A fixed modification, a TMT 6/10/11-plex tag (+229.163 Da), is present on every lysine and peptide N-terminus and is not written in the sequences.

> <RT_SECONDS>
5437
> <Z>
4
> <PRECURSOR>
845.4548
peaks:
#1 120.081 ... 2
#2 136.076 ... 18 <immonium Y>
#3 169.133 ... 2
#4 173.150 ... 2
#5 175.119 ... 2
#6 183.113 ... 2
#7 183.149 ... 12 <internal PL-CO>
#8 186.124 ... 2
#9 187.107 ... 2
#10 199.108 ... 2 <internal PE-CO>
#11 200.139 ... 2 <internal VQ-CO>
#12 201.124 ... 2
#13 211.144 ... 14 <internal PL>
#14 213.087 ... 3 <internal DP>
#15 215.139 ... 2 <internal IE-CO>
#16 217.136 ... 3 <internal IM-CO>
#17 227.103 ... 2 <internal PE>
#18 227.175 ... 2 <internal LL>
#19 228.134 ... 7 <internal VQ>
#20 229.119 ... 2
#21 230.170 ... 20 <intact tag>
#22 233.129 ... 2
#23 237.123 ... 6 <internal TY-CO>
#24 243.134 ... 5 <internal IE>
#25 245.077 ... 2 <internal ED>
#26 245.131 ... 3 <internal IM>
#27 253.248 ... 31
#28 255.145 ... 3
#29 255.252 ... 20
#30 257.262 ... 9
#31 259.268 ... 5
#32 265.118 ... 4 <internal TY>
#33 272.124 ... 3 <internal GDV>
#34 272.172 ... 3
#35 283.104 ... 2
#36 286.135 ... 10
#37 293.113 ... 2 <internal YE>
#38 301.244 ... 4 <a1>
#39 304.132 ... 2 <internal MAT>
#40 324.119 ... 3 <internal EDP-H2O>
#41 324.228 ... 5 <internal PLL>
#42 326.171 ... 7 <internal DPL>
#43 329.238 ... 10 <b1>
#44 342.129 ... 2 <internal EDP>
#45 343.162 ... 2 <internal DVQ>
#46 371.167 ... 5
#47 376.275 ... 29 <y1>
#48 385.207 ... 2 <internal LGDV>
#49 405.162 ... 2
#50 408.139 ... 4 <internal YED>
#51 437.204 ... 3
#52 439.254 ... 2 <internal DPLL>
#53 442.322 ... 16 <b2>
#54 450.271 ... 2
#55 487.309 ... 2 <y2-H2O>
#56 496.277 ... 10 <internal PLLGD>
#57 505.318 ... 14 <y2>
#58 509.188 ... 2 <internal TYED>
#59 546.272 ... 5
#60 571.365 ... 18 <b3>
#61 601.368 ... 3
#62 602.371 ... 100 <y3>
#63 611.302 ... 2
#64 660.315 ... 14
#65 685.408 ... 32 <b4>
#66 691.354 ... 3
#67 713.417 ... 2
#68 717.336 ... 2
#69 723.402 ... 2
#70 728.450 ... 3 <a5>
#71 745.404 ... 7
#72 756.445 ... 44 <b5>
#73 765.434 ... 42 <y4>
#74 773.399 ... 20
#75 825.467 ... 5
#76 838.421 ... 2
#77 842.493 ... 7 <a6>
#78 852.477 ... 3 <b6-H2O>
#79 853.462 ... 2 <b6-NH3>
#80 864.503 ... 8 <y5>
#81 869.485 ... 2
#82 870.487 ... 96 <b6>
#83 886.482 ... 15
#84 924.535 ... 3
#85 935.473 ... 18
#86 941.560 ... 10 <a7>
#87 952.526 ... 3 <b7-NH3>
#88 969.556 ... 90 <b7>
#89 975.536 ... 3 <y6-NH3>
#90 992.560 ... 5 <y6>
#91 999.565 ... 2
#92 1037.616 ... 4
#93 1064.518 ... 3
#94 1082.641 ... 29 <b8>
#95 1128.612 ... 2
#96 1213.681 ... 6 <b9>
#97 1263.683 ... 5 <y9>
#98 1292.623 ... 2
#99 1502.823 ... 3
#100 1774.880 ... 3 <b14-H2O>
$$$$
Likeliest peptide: VIENANVIMATYEDPLLGDVQVYPEK, probability 0.99
Modified residues: only the fixed ones
Formula: C147[13C]8H246N32[15N]2O47S
Error: +2.0 ppm
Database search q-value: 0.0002
Stretches of unproven order: A10-L17, G18-V20

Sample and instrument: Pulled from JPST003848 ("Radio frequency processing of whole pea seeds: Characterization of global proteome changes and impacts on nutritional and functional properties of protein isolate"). Origin (species): Lathyrus oleraceus subsp. oleraceus. Sample details: material: seed protein isolate. The digest was prepared with trypsin. MS/MS acquired on Q Exactive.